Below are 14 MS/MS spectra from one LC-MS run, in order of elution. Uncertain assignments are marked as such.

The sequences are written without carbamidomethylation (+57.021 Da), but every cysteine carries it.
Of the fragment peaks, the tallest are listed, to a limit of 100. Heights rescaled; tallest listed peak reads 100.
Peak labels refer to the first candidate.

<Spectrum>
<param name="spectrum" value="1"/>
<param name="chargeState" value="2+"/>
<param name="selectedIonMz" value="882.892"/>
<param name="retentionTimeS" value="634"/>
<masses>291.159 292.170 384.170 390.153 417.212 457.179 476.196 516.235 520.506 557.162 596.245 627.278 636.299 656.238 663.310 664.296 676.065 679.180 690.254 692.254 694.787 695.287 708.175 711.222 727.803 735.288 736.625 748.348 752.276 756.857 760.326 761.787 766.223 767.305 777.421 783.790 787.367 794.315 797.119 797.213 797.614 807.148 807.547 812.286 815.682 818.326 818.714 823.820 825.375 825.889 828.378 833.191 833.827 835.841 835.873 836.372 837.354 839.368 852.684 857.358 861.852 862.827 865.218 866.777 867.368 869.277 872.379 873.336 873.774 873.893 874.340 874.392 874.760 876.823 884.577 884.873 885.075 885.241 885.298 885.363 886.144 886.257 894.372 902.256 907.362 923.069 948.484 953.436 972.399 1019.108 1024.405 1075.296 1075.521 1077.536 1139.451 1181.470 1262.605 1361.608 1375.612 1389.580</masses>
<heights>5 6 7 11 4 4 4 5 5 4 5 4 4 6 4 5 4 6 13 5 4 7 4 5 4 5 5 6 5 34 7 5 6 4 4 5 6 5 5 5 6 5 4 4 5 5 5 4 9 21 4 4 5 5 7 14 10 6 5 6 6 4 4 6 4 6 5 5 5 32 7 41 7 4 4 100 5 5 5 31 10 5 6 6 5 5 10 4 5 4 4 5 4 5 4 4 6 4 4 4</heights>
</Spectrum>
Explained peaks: none
Candidate peptides: no confident match

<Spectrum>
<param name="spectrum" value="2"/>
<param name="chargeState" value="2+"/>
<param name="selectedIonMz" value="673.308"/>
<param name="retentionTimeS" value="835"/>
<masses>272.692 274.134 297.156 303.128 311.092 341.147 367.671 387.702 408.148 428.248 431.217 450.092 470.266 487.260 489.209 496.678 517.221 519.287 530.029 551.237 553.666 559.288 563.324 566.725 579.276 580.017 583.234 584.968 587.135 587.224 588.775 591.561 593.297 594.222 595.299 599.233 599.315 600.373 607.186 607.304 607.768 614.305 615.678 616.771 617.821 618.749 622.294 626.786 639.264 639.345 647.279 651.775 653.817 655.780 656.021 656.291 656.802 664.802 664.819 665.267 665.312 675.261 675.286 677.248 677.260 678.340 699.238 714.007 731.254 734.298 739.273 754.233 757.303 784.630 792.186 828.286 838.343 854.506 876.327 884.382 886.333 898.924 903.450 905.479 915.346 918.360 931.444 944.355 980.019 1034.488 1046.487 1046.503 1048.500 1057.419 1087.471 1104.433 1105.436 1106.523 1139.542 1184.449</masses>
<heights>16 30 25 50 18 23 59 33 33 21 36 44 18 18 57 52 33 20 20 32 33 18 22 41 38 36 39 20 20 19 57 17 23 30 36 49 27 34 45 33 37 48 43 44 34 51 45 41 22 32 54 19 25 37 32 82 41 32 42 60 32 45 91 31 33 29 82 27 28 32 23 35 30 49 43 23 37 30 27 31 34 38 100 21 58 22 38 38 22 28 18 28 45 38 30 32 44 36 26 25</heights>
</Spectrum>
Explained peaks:
656.291  y6
616.771  y11++
1105.436  y10 iso1
607.768  y11-H2O++
1104.433  y10
664.802  prec-NH3++
1046.503  b9
639.264  y6-NH3
918.360  y8
428.248  b4
559.288  b5
Candidate peptides:
1) LKGEMMDLQHGS | likely, 70%
2) none of these | long shot, 30%

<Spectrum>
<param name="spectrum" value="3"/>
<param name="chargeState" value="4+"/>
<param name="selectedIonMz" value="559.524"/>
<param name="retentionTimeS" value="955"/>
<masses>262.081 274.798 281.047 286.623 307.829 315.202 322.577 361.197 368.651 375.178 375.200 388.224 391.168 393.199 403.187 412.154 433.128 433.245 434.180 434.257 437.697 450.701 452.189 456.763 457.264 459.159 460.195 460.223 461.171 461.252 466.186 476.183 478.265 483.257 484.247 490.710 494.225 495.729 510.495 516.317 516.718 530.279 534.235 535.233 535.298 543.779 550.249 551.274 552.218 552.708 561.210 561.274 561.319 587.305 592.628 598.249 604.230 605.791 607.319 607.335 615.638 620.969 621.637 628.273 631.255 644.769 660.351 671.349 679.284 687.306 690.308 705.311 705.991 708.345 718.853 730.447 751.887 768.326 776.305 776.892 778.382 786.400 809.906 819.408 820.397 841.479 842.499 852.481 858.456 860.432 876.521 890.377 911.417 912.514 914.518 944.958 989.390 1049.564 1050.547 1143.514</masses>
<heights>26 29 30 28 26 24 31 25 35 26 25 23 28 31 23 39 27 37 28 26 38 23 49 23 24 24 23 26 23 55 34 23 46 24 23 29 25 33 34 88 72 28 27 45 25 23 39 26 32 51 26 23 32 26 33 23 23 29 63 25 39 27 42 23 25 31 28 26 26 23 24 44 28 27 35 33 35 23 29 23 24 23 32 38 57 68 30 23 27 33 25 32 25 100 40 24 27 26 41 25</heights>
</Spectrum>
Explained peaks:
912.514  y8
516.317  y4
841.479  y7
730.447  y6
809.906  y14-H2O++
620.969  y16+++
1049.564  y9
671.349  y11++
375.200  b3
315.202  y5++
457.264  y8++ iso1
456.763  y8++
388.224  y3
Candidate peptides:
1) LNFSHGTHEYHAE[Dehydrated]TIKNVR | long shot, 35%
2) none of these | likely, 65%

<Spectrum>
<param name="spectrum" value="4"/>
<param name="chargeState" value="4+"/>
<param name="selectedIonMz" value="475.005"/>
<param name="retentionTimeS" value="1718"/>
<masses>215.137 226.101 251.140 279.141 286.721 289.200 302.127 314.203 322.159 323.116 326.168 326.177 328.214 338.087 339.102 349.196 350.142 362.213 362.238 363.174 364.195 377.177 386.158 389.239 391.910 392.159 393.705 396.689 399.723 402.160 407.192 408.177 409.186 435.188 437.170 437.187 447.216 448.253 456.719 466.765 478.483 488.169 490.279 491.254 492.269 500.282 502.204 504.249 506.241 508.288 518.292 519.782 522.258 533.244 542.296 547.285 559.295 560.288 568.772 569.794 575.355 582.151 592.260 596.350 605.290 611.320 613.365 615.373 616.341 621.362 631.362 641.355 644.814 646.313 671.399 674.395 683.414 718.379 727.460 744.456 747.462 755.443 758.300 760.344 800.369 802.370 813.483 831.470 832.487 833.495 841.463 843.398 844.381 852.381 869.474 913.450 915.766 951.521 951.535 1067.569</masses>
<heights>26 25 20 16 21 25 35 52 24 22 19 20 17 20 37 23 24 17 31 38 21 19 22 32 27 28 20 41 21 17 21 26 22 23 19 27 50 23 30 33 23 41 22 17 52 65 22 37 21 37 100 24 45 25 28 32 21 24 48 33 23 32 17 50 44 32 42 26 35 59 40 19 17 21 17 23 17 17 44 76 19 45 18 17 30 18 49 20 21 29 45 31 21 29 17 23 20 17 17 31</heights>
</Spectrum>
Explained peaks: none
Candidate peptides: no confident match

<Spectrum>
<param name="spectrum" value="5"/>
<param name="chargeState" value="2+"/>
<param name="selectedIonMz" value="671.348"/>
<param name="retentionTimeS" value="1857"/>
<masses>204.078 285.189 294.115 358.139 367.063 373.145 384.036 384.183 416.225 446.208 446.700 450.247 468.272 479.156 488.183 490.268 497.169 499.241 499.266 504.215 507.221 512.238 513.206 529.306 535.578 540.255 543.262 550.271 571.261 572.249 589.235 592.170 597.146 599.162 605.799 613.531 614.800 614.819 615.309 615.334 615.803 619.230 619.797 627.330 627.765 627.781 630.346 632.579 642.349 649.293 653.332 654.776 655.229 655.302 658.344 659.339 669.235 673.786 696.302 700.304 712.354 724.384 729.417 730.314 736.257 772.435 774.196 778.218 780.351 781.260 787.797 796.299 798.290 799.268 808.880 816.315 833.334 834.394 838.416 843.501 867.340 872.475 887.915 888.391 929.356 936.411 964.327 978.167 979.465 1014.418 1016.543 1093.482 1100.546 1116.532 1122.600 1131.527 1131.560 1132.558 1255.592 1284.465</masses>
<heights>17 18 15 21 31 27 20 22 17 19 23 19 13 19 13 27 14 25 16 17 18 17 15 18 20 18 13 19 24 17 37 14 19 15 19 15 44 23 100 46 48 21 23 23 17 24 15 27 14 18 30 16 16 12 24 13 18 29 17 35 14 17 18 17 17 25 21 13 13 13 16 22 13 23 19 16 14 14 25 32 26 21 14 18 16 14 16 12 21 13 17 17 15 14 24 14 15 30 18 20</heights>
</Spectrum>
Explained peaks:
658.344  y6
571.261  b6
614.819  y12++
872.475  y8
605.799  y12-H2O++
529.306  y5
1016.543  y10
416.225  y4
1131.560  y11
Candidate peptides:
1) LPDGSTIEIGPSR | very likely, 90%
Modified residues: none | Monoisotopic mass: 1340.6936 Da | Cleavages seen: 8 of 12 | Termini: one end was not made by the enzyme

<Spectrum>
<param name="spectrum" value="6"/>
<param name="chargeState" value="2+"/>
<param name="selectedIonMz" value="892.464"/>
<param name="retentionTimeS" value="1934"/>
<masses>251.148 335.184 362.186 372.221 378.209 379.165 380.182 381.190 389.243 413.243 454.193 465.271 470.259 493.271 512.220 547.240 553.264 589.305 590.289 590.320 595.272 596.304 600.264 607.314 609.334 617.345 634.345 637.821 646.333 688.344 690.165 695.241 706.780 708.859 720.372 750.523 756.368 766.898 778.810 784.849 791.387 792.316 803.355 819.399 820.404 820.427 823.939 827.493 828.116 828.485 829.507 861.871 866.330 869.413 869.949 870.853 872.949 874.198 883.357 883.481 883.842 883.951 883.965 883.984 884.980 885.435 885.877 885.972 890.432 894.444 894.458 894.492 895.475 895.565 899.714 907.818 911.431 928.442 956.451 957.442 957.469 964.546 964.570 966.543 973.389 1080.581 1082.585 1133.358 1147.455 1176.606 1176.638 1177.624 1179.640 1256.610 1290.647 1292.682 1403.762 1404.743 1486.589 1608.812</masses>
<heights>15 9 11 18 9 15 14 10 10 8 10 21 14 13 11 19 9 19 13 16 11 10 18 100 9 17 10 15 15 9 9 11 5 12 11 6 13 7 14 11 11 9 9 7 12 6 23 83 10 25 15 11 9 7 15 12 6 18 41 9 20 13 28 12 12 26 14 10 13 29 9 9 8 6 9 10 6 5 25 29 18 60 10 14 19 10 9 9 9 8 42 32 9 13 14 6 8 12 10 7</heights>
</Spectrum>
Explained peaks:
607.314  b5
827.493  y7
964.546  y8
1176.638  y10
956.451  b8
589.305  b5-H2O
372.221  y3-NH3
617.345  y5
251.148  b2
470.259  LEIN internal
493.271  b4
590.289  b5-NH3
820.404  b7 iso1
362.186  b3-H2O
389.243  y3
1403.762  y12
766.898  y13++
819.399  b7
1608.812  b14
Candidate peptides:
1) HLEINPDHPIVETLR picked at isotope +1 | toss-up, 50%
2) HLEIN[Deamidated]PDHPIVETLR | toss-up, 40%

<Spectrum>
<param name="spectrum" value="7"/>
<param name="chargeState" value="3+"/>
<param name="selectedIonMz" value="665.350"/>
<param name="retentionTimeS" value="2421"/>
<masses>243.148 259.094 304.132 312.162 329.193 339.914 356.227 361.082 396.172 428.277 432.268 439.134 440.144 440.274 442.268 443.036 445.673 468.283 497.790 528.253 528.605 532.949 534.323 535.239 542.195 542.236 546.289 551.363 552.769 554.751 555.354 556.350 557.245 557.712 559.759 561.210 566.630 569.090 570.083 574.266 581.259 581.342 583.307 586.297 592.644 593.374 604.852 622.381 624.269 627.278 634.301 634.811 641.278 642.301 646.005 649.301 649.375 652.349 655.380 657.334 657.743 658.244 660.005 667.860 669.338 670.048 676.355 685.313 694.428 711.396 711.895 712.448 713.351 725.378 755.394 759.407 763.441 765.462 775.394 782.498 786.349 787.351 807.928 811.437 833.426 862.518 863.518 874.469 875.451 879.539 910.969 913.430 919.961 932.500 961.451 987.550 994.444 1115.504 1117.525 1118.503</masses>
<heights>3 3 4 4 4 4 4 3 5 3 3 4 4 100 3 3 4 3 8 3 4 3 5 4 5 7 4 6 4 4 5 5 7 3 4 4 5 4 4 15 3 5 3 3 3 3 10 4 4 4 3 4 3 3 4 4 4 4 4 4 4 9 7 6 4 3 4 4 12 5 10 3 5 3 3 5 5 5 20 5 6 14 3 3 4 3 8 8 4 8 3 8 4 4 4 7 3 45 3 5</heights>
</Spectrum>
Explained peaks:
440.274  y8++
1115.504  b10
574.266  b5
694.428  y6-NH3
604.852  y11++
879.539  y8
497.790  y9++
557.245  b5-NH3
786.349  b7
551.363  PALLR internal
581.342  y5-NH3
765.462  y7-NH3
782.498  y7
356.227  y6++
304.132  b3
312.162  y3-NH3
833.426  b15++
329.193  y3
642.301  b12++
862.518  y8-NH3
755.394  b14++
243.148  y4++
Candidate peptides:
1) MATNRPDTLDPALLRPGR | near certain, 99%
Modified residues: none | Monoisotopic mass: 1993.0527 Da | Cleavages seen: 9 of 17 | Termini: one end was not made by the enzyme

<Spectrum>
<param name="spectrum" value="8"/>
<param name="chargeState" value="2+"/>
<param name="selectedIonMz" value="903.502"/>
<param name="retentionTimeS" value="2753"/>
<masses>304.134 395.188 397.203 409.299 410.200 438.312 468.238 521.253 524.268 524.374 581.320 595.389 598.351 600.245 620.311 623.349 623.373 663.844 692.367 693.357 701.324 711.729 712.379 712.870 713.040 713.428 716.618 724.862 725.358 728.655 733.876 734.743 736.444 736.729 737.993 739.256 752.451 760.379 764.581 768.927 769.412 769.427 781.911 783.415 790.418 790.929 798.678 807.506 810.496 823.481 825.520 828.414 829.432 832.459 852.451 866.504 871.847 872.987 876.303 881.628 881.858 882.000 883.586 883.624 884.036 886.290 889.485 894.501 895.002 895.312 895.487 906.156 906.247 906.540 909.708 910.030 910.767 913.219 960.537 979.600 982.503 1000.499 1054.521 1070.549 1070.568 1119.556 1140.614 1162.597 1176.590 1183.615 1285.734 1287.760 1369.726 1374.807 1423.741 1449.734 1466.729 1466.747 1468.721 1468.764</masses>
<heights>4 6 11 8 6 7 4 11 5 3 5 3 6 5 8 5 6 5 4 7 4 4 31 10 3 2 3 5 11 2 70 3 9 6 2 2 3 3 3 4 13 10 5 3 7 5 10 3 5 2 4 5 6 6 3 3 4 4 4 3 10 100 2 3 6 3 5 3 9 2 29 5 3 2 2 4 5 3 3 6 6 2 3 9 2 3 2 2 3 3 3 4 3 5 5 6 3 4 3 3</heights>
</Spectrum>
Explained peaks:
733.876  y14++
725.358  y14-NH3++
521.253  y5
397.203  LPGE internal
736.444  b7
895.002  prec-NH3++
620.311  y6
790.418  y15++
623.373  b6
982.503  y9-NH3
1449.734  y14-NH3
724.862  y14-H2O++
828.414  y8
781.911  y15-NH3++
1466.747  y14
1183.615  y11
1369.726  y13
894.501  prec-H2O++
807.506  b8
1285.734  b12
1070.568  y10
Candidate peptides:
1) LLLPGELAK[Carbamyl]HAVSEGTK | very likely, 85%
2) none of these | long shot, 15%
Modified residues: carbamylation on K9 | Monoisotopic mass: 1805.0047 Da | Cleavages seen: 9 of 16

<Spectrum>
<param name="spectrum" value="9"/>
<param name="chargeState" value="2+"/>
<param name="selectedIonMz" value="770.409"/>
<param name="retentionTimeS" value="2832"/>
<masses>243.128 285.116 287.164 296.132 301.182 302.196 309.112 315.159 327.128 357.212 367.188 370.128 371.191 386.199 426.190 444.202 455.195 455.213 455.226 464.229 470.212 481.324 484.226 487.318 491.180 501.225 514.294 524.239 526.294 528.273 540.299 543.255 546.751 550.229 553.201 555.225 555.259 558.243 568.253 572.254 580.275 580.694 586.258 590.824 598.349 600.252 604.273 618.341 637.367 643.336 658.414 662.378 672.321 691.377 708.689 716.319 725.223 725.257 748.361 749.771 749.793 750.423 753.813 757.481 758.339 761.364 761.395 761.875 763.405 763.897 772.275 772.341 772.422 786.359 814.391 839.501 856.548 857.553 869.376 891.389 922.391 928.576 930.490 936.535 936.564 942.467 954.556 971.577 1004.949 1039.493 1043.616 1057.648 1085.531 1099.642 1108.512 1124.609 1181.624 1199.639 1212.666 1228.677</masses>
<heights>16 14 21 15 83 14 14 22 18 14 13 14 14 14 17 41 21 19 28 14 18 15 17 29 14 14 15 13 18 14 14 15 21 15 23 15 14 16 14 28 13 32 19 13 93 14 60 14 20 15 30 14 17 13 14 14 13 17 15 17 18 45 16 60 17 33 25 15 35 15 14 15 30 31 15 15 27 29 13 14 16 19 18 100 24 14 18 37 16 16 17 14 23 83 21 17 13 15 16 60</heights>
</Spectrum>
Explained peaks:
598.349  y6
301.182  y3
604.273  b7
455.226  b6-H2O
761.395  prec-H2O++
936.564  y10
586.258  b7-H2O
1124.609  y12
758.339  b9
839.501  y9
942.467  b11
1181.624  y13
691.377  y15++
Candidate peptides:
1) TGLSGGMPGALPSLPGK | near certain, 99%
Modified residues: none | Monoisotopic mass: 1538.8127 Da | Cleavages seen: 8 of 16 | Termini: one end was not made by the enzyme

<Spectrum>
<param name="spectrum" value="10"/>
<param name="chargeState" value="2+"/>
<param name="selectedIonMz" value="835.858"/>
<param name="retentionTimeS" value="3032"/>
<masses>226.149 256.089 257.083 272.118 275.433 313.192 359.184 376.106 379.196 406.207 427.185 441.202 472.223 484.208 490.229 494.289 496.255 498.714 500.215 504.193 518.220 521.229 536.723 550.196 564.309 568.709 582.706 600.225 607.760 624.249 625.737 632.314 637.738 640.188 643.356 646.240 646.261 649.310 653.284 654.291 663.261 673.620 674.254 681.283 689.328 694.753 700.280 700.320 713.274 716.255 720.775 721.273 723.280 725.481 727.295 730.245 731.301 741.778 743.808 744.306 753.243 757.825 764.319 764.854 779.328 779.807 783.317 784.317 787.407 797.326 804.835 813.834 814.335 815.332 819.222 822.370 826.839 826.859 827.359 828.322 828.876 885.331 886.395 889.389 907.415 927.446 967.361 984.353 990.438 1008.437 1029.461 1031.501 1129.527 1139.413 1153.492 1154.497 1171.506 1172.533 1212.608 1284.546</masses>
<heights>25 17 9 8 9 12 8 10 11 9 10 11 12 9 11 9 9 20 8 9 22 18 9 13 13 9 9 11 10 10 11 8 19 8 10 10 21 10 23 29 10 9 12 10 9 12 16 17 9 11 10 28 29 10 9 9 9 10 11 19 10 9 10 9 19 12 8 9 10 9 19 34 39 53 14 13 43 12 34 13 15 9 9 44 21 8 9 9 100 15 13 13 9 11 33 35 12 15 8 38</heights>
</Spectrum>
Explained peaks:
990.438  y8
815.332  y6-NH3
889.389  y7
1284.546  y10
1154.497  y9 iso1
827.359  prec-NH3++
1153.492  y9
518.220  b5
521.229  y3
256.089  b3-H2O
826.859  prec-H2O++
600.225  y4-H2O
490.229  a5
764.319  b7-H2O
663.261  b6-H2O
681.283  b6
504.193  y3-NH3
500.215  b5-H2O
Candidate peptides:
1) GTDIMYTGTLD[Dehydrated]CWR | long shot, 20%
2) GTDIMYTGT[Dehydrated]LDCWR | long shot, 15%
3) none of these | likely, 65%
Same sequence; the site is what is uncertain.

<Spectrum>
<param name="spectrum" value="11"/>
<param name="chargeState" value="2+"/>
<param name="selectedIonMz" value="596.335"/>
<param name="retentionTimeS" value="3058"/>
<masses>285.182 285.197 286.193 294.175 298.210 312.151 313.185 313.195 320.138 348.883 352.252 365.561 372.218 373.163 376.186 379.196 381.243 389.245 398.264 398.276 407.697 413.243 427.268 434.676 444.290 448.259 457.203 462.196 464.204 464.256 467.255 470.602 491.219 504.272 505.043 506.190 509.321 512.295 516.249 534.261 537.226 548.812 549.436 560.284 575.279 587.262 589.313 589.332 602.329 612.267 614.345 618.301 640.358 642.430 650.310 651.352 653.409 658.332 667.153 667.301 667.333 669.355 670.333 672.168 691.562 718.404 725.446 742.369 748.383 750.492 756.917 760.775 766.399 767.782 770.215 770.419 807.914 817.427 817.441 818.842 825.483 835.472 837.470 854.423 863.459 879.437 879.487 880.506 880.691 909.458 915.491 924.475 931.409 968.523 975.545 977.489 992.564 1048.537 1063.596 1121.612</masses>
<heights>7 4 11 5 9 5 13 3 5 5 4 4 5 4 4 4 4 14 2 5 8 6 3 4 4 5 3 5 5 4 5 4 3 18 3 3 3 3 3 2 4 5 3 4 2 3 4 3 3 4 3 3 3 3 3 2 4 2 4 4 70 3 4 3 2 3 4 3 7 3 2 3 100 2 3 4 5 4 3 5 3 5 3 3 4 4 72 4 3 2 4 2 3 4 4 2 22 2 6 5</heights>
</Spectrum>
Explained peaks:
766.399  y6
879.487  y7
667.333  y5
992.564  y8
504.272  y4
389.245  y3
313.185  b4
298.210  ALL internal
748.383  y6-H2O
1063.596  y9
372.218  y3-NH3
975.545  y8-NH3
650.310  y5-NH3
Candidate peptides:
1) AGALLVYDITR | near certain, 99%
Modified residues: none | Monoisotopic mass: 1190.6659 Da | Cleavages seen: 7 of 10 | Termini: one end was not made by the enzyme

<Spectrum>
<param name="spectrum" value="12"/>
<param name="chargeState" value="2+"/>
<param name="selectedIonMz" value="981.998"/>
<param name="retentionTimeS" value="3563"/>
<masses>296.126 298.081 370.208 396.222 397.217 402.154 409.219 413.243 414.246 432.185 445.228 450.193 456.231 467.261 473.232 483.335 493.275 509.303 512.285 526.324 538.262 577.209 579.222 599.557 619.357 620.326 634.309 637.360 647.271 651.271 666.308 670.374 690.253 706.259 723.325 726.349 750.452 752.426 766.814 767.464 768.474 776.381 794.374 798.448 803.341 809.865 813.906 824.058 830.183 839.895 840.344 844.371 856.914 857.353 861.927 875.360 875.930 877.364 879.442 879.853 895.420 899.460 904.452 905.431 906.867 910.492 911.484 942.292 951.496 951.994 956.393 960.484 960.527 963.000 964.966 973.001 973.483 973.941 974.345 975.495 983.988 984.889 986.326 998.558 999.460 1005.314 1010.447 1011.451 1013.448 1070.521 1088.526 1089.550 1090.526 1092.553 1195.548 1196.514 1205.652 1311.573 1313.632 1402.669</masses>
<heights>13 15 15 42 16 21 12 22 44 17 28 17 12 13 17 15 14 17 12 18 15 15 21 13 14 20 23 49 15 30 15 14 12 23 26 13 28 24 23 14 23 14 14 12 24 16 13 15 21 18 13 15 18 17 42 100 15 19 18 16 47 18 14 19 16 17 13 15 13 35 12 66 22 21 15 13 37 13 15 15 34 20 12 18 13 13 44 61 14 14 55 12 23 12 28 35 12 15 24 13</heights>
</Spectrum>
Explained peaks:
637.360  b5-NH3
895.420  y8
1010.447  y9
396.222  b3-NH3
973.483  prec-NH3++
1196.514  y10
750.452  b6-NH3
723.325  y6
413.243  b3
526.324  b4
509.303  b4-NH3
666.308  y5
538.262  y4
776.381  y7-H2O
794.374  y7
767.464  b6
973.001  prec-H2O++
409.219  y3
Candidate peptides:
1) QIK[Carbamyl]LQIWDTAGQESFR | likely, 65%
2) [Carbamyl]-QIKLQIWDTAGQESFR | long shot, 25%
Same sequence; the site is what is uncertain.

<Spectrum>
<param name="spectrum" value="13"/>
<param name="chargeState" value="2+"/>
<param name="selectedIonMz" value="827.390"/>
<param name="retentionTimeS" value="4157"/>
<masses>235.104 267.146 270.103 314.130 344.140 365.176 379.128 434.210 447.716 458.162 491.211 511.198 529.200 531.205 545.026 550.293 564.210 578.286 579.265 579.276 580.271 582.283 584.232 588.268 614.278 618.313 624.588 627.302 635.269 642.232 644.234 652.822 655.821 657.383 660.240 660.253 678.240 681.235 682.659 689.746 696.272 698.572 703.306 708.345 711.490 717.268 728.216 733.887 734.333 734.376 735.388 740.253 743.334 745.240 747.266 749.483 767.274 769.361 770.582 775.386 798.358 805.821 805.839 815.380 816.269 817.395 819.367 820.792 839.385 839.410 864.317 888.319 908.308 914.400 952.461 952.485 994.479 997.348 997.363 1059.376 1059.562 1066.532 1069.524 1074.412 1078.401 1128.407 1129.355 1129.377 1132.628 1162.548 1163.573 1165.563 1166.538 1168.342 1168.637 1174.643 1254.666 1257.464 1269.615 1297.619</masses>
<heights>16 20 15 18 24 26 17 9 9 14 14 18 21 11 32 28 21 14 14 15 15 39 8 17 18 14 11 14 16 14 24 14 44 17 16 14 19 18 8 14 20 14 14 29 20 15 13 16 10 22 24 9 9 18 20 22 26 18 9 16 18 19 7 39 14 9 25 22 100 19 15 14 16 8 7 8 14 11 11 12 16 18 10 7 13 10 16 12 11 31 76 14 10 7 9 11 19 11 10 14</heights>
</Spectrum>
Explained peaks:
839.385  y7
1163.573  y10
655.821  y11++
815.380  b7
582.283  y10++
344.140  b3
798.358  b7-NH3
1066.532  y9
588.268  b5
579.276  y5
491.211  b4
952.485  y8
Candidate peptides:
1) DLDFPNLPYLM[Oxidation]DGK | likely, 75%
2) none of these | long shot, 25%

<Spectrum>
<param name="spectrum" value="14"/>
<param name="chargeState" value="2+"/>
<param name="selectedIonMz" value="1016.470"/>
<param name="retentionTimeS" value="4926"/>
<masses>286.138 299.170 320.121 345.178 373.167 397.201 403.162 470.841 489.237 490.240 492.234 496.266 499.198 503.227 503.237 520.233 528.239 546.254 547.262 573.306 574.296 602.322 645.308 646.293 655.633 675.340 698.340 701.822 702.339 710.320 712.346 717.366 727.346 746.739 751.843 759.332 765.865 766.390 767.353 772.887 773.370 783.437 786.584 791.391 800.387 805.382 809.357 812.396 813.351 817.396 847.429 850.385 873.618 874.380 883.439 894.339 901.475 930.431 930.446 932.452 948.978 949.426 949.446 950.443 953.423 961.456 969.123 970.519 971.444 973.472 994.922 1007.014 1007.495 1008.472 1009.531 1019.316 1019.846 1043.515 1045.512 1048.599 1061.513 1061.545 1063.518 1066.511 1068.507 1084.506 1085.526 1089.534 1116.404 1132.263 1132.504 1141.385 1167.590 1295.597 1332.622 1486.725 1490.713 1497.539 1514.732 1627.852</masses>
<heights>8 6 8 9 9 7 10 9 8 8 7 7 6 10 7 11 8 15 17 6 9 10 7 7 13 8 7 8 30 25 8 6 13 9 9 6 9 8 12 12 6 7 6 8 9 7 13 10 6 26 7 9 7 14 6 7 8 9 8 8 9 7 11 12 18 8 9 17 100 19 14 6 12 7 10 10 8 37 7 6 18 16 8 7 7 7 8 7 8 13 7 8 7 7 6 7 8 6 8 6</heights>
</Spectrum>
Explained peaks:
971.444  y10
1043.515  b10-H2O
702.339  y7
817.396  b8
953.423  y10-H2O
1061.545  b10
546.254  y5
874.380  y9
1007.495  prec-H2O++
520.233  b5
373.167  b4
286.138  b3
489.237  y4
930.446  b9-H2O
528.239  y5-H2O
1084.506  y11
1486.725  b15
698.340  b7-H2O
1066.511  y11-H2O
Candidate peptides:
1) VEGSFPVTMLPGDGVGPELM | very likely, 90%
Modified residues: none | Monoisotopic mass: 2030.9693 Da | Cleavages seen: 10 of 19 | Termini: one end was not made by the enzyme

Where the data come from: Sample conditions: organism: Macaca fascicularis; material: sperm. The proteins underwent trypsin digestion. Acquired on timsTOF Pro.